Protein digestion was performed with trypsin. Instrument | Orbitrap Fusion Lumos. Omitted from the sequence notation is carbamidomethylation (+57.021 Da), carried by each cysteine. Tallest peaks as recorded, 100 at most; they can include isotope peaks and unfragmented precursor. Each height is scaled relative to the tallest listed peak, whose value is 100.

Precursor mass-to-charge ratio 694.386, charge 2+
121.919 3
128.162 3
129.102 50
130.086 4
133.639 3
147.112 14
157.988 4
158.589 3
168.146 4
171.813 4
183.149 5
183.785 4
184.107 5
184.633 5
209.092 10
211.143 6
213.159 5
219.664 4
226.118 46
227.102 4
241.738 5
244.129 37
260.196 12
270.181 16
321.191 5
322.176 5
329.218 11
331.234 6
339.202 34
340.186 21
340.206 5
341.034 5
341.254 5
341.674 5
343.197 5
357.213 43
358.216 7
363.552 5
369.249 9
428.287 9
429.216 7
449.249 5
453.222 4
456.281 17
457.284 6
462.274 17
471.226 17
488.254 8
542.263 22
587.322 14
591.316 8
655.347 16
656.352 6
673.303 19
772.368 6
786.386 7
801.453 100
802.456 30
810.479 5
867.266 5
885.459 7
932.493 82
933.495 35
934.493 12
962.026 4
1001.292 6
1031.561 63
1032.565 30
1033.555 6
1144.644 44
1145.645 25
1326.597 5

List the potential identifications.
DKLVMPLEMAIK
Est. probability: 0.99
Also possible: none found

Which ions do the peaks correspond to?
y(1) (147.112) | y(2) (260.196) | y(3) (331.234) | y(4) (462.274) | y(5) (591.316) | y(7) (801.453) | y(8) (932.493) | y(9) (1031.561) | y(10) (1144.644) | b(2) (244.129) | b(3) (357.213) | b(4) (456.281) | b(5) (587.322) | y(1)-H2O (129.102) | y(1)-NH3 (130.086) | b(2)-H2O (226.118) | b(2)-NH3 (227.102) | b(3)-H2O (339.202) | b(3)-NH3 (340.186) | a(3) (329.218) | a(4) (428.287) | internal PL-CO (183.149) | internal PL (211.143) | internal LV (213.159) | internal KLV (341.254) | internal MPLE (471.226) | internal PLEMA (542.263) | internal PLEMAI (655.347) | b(3)-H2O 13C (340.206) | b(3) 13C (358.216) | b(4) 13C (457.284) | internal PLEMAI 13C (656.352) | y(7) 13C (802.456) | y(8) 13C (933.495) | y(8) 13C2 (934.493) | y(9) 13C (1032.565) | y(10) 13C (1145.645)

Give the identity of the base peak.
The m/z 801.453 peak is y(7), meaning the last 7 residues (PLEMAIK), charge 1+.

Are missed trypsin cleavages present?
After K2; 1 in total.